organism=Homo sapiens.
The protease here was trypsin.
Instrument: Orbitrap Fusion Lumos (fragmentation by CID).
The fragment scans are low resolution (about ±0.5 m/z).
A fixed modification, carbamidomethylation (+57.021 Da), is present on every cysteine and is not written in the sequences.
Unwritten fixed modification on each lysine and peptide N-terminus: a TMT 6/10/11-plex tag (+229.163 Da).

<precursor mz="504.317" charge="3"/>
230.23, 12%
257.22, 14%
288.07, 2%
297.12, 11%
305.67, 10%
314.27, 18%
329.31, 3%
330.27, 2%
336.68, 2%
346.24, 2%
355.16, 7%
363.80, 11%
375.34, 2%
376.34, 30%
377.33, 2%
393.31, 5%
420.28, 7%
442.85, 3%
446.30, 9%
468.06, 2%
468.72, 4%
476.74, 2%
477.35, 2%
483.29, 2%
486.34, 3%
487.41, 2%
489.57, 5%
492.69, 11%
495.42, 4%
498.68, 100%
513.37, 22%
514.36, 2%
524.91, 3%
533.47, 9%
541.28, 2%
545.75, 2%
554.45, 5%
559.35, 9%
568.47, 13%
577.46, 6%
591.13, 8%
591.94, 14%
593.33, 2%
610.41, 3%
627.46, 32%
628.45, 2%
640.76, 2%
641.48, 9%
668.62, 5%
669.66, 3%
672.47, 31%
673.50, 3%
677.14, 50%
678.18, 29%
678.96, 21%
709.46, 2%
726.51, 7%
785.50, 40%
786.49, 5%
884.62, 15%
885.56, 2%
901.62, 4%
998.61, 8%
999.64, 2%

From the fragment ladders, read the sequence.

From precursor m/z 504.317 and charge 3+, the neutral mass comes to 1509.929 Da.

y series, read from the C-terminus, beginning at water plus a proton (19.018):
y1 376.34: +357.32 = K(+229.16)
y2 513.37: +137.03 = H
y3 627.46: +114.09 = N
y4 726.51: +99.05 = V
The whole peptide (MH+) lies 784.43 above the last y ion, matching an unread stretch

b series, N-terminal end first, starting from the mass of a proton (1.007):
b2 446.30: +445.29 = a gap (could be D + T, or E + S, after taking off the terminal +229.16, in either order)
b3 559.35: +113.05 = L/I
b4 672.47: +113.12 = L/I
b5 785.50: +113.03 = L/I
b6 884.62: +99.12 = V
b7 998.61: +113.99 = N
(MH+ - H2O) less the final b ion: 494.32 = a gap (could be H + K(+229.16), in either order)

So far the sequence reads (445.29 Da)LLLVNHK, with masses in place of the unread parts. L stands for leucine or isoleucine, which have the same mass.

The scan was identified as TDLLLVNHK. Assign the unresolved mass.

445.29 = [TMT6plex]-TD (calculated 445.238)
Its calculated mass is 1509.928 Da, and the precursor gives 1509.929.

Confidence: confident
Ions assigned:
mz,ion
498.68,p-H2O³⁺
785.50,b5
627.46,y3
672.47,b4
376.34,y1
513.37,y2
314.27,y3²⁺
884.62,b6
257.22,y2²⁺
568.47,b8²⁺
363.80,y4²⁺
446.30,b2
533.47,y7²⁺
559.35,b3
998.61,b7
591.13,y8²⁺
420.28,y5²⁺
726.51,y4
393.31,b5²⁺
786.49,b5 13C
495.42,y2-H2O
610.41,y3-NH3
442.85,b6²⁺
673.50,b4 13C
709.46,y4-NH3
628.45,y3 13C
999.64,b7 13C
377.33,y1 13C
885.56,b6 13C
514.36,y2 13C